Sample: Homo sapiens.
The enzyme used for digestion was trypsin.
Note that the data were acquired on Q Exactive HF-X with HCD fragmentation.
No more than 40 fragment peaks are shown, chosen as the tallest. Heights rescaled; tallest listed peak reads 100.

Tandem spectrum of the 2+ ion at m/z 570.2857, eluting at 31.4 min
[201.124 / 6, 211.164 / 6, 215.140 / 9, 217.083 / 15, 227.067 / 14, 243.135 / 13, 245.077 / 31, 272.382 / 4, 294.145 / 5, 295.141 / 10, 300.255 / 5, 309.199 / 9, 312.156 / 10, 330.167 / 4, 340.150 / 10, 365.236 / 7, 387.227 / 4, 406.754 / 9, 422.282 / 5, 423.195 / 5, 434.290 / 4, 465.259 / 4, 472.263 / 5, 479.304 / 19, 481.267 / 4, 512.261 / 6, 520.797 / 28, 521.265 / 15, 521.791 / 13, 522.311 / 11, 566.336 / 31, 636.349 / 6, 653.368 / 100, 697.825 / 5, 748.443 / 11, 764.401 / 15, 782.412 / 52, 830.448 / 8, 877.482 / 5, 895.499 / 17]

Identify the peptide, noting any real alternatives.
- EDLESSGLQR(+6) (secure, 99%)

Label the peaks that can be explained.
{"215.14": "int. LE-CO", "217.08": "a2", "227.07": "b2-H2O", "243.14": "int. LE", "245.08": "b2", "309.20": "y2", "330.17": "a3", "340.15": "b3-H2O", "422.28": "y3", "479.30": "y4", "566.34": "y5", "653.37": "y6", "764.40": "y7-H2O", "782.41": "y7", "877.48": "y8-H2O", "895.50": "y8"}

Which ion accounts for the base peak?
m/z 653.368 is identified as y6, representing the last 6 residues (SSGLQR), charge 1+.

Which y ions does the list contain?
y2, y3, y4, y5, y6, y7 and y8.

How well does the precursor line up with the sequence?
+0.6 ppm, based on a calculated m/z of 570.2854.

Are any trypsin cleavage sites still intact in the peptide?
Zero.